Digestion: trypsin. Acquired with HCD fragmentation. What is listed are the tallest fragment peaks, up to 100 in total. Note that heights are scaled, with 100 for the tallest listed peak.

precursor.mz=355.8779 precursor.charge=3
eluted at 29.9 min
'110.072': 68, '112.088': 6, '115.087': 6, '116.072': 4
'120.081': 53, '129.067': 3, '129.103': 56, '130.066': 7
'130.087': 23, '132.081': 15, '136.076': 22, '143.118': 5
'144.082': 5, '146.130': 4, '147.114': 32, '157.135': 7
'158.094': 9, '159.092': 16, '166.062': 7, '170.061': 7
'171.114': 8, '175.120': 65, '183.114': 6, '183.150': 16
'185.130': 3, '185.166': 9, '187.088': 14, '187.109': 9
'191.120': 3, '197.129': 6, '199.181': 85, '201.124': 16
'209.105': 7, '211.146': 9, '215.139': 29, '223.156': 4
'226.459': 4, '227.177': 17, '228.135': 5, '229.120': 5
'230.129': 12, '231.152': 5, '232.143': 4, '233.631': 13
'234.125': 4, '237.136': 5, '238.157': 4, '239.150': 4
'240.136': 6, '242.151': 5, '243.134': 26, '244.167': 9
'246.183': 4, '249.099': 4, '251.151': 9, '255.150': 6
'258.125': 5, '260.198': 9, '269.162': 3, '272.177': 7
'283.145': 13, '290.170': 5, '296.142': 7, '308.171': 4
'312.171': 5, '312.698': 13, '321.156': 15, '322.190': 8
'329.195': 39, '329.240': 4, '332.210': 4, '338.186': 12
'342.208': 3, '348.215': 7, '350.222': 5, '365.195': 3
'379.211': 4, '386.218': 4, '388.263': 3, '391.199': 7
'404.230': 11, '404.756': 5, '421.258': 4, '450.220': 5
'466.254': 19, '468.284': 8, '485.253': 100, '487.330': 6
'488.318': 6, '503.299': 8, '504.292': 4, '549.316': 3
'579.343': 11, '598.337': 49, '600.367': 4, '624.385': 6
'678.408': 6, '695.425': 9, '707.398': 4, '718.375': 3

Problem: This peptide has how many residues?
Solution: Length: 9 residues.

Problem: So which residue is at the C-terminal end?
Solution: K (lysine).

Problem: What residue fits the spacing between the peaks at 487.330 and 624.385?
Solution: The interval measures 137.055 and matches histidine (H), residue mass 137.059.

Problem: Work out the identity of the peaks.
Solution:
147.114,y1 +K
260.198,y2 +L
388.263,y3 +Q
487.330,y4 +V
244.167,y4++
624.385,y5 +H
312.698,y5++
695.425,y6 +A
348.215,y6++
404.756,y7++ +L
258.125,b2 +AW
129.103,y1-H2O
130.087,y1-NH3
230.129,a2
110.072,Imm-H
159.092,Imm-W

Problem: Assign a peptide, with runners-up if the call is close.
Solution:
#1 AWLAHVQLK (near certain, 99%)

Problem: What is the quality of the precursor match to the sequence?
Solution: m/z calculated: 355.8783. Resulting error: -1.2 ppm.